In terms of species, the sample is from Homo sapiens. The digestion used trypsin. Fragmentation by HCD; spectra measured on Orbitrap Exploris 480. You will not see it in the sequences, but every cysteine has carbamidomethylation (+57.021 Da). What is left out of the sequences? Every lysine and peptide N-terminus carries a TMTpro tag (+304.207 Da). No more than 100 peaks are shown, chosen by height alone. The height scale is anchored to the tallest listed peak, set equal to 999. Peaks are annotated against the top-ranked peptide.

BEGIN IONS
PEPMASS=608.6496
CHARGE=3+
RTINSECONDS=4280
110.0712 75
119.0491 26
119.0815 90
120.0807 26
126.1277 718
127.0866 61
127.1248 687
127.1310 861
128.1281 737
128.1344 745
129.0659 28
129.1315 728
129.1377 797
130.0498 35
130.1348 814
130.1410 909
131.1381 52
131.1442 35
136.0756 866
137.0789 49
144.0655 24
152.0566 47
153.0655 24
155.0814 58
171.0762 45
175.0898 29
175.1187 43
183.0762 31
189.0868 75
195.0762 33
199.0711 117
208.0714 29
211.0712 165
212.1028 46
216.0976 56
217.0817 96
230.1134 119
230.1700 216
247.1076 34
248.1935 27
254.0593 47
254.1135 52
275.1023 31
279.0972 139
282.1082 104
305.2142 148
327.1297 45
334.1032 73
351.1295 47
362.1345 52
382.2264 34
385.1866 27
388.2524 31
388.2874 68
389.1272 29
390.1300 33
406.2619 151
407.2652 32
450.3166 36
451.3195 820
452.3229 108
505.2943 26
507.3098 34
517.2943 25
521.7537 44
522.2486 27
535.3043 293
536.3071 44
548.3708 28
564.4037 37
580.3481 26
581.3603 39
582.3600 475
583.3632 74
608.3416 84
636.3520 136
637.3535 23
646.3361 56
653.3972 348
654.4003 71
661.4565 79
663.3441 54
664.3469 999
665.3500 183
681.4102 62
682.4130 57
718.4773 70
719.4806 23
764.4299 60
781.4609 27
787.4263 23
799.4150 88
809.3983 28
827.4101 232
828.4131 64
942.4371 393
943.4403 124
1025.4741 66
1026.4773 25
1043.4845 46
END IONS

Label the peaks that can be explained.
451.32: y1 +K | 582.36: y2 +M | 653.40: y3 +A | 781.46: y4 +Q | 406.26: b1 +T | 535.30: b2 +E | 664.35: b3 +E | 827.41: b4 +Y | 942.44: b5 +D | 1043.48: b6 +T | 764.43: y4-NH3 | 517.29: b2-H2O | 646.34: b3-H2O | 809.40: b4-H2O | 1025.47: b6-H2O | 507.31: a2 | 636.35: a3 | 799.42: a4 | 189.09: DT-CO internal | 199.07: DT-H2O internal | 212.10: TQ-H2O internal | 217.08: DT internal | 230.11: TQ internal | 279.10: YD internal | 136.08: Imm-Y | 305.21: whole tag | 126.13: reporter ion | 127.12: reporter ion | 127.13: reporter ion | 128.13: reporter ion | 128.13: reporter ion | 129.13: reporter ion | 129.14: reporter ion | 130.13: reporter ion | 130.14: reporter ion | 131.14: reporter ion | 131.14: reporter ion | 137.08: Imm-Y M+1 | 407.27: b1 M+1 | 452.32: y1 M+1 | 536.31: b2 M+1 | 583.36: y2 M+1 | 637.35: a3 M+1 | 654.40: y3 M+1 | 665.35: b3 M+1 | 828.41: b4 M+1 | 943.44: b5 M+1 | 1026.48: b6-H2O M+1

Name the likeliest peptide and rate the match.
#1 TEEYDTQAMK (confidence 0.99)

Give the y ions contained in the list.
y1, y2, y3 and y4.